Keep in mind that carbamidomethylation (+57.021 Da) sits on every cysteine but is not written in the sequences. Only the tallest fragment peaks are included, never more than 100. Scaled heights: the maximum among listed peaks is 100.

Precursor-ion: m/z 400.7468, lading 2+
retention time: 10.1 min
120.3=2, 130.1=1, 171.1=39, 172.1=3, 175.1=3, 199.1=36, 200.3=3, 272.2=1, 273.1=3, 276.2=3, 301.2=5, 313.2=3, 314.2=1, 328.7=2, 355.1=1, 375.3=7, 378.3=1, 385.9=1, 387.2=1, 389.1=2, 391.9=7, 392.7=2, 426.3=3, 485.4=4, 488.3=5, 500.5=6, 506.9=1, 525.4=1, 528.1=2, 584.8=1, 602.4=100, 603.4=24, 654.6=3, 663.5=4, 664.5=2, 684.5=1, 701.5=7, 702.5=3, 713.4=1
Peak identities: [(171.1, "a2"), (199.1, "b2"), (276.2, "y2"), (313.2, "b3"), (375.3, "y3"), (391.9, "precursor-H2O^2+"), (426.3, "b4"), (488.3, "y4"), (525.4, "b5"), (602.4, "y5"), (603.4, "y5 M+1"), (654.6, "b6"), (701.5, "y6"), (702.5, "y6 M+1")]
Putative IDs:
1. VVNLVEK, 0.99
Modified residues: none
Elemental formula: C36H65N9O11
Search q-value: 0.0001
From protein: Kinteoplast poly(A) polymerase complex 1 subunit (Tb11.01.7510, Q381K1)
Protein positions: 443-449
Order taken from the database: none

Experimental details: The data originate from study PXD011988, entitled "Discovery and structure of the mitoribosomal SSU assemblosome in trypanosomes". Origin (species): Trypanosoma brucei brucei TREU927. Recorded for this sample: strain: TREU927; material: affinity-purified mitoribosomal small subunit assembly intermediate. Protease used: trypsin. The peptides were measured on LTQ Orbitrap Elite. Fragment tolerance: 0.5 m/z.